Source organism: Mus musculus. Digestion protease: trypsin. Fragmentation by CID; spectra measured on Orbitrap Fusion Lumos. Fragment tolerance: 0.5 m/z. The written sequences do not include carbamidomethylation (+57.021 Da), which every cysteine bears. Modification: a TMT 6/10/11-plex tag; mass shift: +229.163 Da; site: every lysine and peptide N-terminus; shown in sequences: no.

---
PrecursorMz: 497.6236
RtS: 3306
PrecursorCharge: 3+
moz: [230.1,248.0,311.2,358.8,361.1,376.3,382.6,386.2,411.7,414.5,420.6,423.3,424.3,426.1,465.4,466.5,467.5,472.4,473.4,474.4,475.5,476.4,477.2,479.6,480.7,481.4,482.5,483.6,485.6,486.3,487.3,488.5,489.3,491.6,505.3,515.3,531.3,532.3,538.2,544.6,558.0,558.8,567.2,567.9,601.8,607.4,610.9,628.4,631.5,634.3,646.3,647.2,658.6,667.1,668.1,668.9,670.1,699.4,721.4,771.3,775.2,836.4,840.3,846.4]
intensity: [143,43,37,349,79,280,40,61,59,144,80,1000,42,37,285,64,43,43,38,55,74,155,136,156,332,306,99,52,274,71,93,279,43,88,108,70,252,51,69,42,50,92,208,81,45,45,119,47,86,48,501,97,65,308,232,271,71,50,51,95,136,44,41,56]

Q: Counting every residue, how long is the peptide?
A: Residues: 9.

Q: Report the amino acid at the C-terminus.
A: The residue is lysine (K).

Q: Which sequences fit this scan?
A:
  SVDDEALRK (confident)

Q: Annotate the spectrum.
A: y5(2+) at 423.3 | b4 at 646.3 | y4(2+) at 358.8 | y6(2+) or b7(2+) at 480.7 | y1 at 376.3 | b3 at 531.3 | b5 at 775.2 | b4 M+1 at 647.2 | b8(2+) at 558.8 | parent-18(3+) at 491.6 | b6 at 846.4